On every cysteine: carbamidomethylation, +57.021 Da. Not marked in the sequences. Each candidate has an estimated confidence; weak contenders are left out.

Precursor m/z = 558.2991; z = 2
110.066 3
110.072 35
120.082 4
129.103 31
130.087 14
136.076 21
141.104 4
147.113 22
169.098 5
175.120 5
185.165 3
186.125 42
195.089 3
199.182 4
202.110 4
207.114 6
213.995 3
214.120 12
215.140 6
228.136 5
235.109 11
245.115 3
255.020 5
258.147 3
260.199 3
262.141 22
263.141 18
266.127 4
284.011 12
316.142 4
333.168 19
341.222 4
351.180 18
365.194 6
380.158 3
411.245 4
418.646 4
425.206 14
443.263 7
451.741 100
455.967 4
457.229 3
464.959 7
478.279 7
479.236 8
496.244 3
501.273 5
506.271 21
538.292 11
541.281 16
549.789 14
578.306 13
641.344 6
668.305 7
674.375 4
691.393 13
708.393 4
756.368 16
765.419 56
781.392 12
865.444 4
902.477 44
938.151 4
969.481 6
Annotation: 147.113: y1 +K, 262.141: y2 +D, 425.206: y3 +Y, 538.292: y4 +L, 708.393: y6 +AV, 765.419: y7 +G, 902.477: y8 +H, 451.741: y8^2, 501.273: y9^2 +V, 214.120: b2 +NV, 351.180: b3 +H, 479.236: b5 +GA, 578.306: b6 +V, 691.393: b7 +L, 969.481: b9 +YD, 129.103: y1-18, 130.087: y1-17, 245.115: y2-17, 333.168: b3-18, 186.125: a2, 549.789: prec-17^2, 195.089: internal-HG, 228.136: internal-GAV, 266.127: internal-HGA, 341.222: internal-GAVL, 365.194: internal-VHGA, 110.072: imm(H), 136.076: imm(Y)
Assignment: NVHGAVLYDK (confident)
PTMs: none; Formula: C50H78N14O15; Theoretical neutral mass: 1114.5771 Da; Explained intensity: 70%; Cleavages seen: 9 of 9; Source protein: Interferon-stimulated gene 20 kDa protein (ISG20, Q96AZ6); Protein positions: 32-41; Species: Homo sapiens; Residues whose order the peaks leave open: none

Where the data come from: Origin (species): Homo sapiens. Fragmentation type: HCD.